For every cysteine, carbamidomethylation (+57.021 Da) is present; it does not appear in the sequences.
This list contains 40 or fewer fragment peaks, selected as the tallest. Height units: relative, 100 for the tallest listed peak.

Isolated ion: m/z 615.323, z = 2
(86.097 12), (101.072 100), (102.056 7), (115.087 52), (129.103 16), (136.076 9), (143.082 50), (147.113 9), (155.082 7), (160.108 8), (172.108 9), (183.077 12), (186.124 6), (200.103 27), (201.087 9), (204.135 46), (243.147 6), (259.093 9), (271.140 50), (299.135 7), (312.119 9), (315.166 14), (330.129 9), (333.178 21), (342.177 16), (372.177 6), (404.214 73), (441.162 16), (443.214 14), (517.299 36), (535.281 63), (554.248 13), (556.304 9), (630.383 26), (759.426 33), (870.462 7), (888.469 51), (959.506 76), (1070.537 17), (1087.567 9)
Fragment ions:
147.113: y1+ +K
204.135: y2+ +G
333.178: y3+ +E
404.214: y4+ +A
517.299: y5+ +I
630.383: y6+ +L
759.426: y7+ +E
888.469: y8+ +E
959.506: y9+ +A
1087.567: y10+ +Q
143.082: b2+ +AA
271.140: b3+ +Q
342.177: b4+ +A
129.103: y1-H2O+
186.124: y2-H2O+
315.166: y3-H2O+
870.462: y8-H2O+
1070.537: y10-NH3+
535.281: y10-H2O++
115.087: a2+
243.147: a3+
172.108: int(AQ-CO)
183.077: int(AE-H2O)
200.103: int(AQ)
201.087: int(AE)
259.093: int(EE)
312.119: int(AEE-H2O)
330.129: int(AEE)
372.177: int(EEL)
443.214: int(AEEL)
86.097: imm(L/I)
101.072: imm(Q)
102.056: imm(E)
Sequence: AAQAEELIAEGK
ID confidence: 0.99
Calculated mass: 1228.6299 Da; Share of listed intensity explained: 93%; Backbone bonds with an ion: 10 of 11; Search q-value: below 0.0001; From protein: Tetratricopeptide repeat protein (GPY51_11315, A0A6L9JMS0); Location: 119-130; Neutral mass: 1228.631 Da; Stretches of unproven order: none

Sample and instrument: This sample is of Photorhabdus laumondii origin. The protease here was trypsin. Note that the instrument was Q Exactive.